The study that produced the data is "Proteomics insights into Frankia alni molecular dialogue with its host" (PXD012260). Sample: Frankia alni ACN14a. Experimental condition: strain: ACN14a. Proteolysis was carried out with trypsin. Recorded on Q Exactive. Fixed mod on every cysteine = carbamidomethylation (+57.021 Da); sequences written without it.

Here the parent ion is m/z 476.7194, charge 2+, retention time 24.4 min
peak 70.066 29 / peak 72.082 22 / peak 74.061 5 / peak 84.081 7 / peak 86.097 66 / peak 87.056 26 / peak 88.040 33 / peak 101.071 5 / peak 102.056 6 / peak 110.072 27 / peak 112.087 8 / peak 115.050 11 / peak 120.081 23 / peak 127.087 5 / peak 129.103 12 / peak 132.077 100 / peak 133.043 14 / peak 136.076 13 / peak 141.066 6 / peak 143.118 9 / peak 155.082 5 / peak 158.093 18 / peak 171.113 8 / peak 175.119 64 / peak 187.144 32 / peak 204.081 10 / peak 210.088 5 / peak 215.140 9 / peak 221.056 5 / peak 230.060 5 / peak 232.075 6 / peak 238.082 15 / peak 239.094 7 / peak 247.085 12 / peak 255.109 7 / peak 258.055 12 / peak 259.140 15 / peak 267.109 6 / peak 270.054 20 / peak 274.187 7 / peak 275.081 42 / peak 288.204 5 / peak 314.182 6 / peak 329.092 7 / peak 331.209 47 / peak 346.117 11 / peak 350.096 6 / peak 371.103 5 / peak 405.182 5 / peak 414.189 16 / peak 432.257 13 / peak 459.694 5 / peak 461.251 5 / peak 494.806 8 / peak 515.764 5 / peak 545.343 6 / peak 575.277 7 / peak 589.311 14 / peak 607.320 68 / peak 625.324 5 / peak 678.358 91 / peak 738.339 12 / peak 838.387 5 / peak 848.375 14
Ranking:
#1 NCAEFGVR (0.99)
Elemental formula: C39H61N13O13S
Error: +1.0 ppm
Share of listed intensity explained: 48%
Cleavages seen: 6 of 7
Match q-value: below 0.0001
Source protein: 3-isopropylmalate dehydratase large subunit (leuC, Q0RDK7)
Species: Frankia alni
Peak annotations: 72.082 [imm. V]; 87.056 [a1]; 102.056 [imm. E]; 112.087 [imm. R-NH3]; 120.081 [imm. F]; 133.043 [imm. C(cam)]; 158.093 [y1-NH3]; 175.119 [y1]; 204.081 [CA-CO internal]; 232.075 [CA internal]; 247.085 [a2]; 258.055 [b2-NH3]; 274.187 [y2]; 275.081 [b2]; 314.182 [y3-NH3]; 329.092 [b3-NH3]; 331.209 [y3]; 346.117 [b3]; 461.251 [y4-NH3]; 589.311 [y5-H2O]; 607.320 [y5]; 678.358 [y6]; 838.387 [y7]